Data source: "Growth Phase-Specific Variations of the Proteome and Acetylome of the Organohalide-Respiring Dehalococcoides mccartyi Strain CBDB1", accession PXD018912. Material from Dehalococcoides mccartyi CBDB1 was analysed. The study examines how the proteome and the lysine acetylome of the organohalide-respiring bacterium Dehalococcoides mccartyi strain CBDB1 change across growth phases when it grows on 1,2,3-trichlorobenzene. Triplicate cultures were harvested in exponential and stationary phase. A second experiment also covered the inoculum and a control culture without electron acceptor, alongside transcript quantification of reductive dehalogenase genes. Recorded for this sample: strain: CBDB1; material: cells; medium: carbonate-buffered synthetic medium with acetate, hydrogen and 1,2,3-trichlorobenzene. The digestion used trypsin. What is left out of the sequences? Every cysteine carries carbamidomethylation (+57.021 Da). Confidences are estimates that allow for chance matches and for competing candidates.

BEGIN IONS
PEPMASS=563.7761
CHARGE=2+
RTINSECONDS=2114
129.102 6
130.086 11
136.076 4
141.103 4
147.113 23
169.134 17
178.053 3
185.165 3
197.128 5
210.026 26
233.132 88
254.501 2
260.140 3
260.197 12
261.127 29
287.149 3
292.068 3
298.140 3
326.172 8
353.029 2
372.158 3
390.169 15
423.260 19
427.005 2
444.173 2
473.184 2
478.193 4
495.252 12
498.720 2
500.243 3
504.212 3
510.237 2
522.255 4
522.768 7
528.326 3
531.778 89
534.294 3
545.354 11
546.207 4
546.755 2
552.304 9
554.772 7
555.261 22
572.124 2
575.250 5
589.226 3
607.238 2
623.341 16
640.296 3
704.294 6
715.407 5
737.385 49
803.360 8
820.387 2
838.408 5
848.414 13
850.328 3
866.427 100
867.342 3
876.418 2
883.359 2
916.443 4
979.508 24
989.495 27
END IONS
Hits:
  M(+15.99)LENAEYIK [99%]
Modifications: oxidation on M1
Formula: C49H79N11O17S
Mass error: +0.0 ppm
Intensity explained: 77%
Cleavages seen: 8 of 8
Protein: Hydrogenase subunit (cbdbA849, A0A916KMI7)
Position in protein: 1-9
Species: Dehalococcoides mccartyi
Precursor neutral mass: 1125.538 Da
Labelled peaks:
m/z 129.102: y1-H2O+
m/z 130.086: y1-NH3+
m/z 136.076: imm Y
m/z 147.113: y1+
m/z 197.128: b2-CH4SO+
m/z 233.132: a2+
m/z 260.197: y2+
m/z 261.127: b2+
m/z 326.172: b3-CH4SO+
m/z 372.158: b3-H2O+
m/z 390.169: b3+
m/z 423.260: y3+
m/z 444.173: internal ENAE
m/z 478.193: internal NAEY
m/z 504.212: b4+
m/z 531.778: precursor-CH4SO++
m/z 534.294: y4-H2O+
m/z 552.304: y4+
m/z 554.772: precursor-H2O++
m/z 555.261: precursor-NH3++
m/z 575.250: b5+
m/z 623.341: y5+
m/z 640.296: b6-CH4SO+
m/z 704.294: b6+
m/z 737.385: y6+
m/z 803.360: b7-CH4SO+
m/z 848.414: y7-H2O+
m/z 850.328: b7-NH3+
m/z 866.427: y7+
m/z 916.443: b8-CH4SO+
m/z 979.508: y8+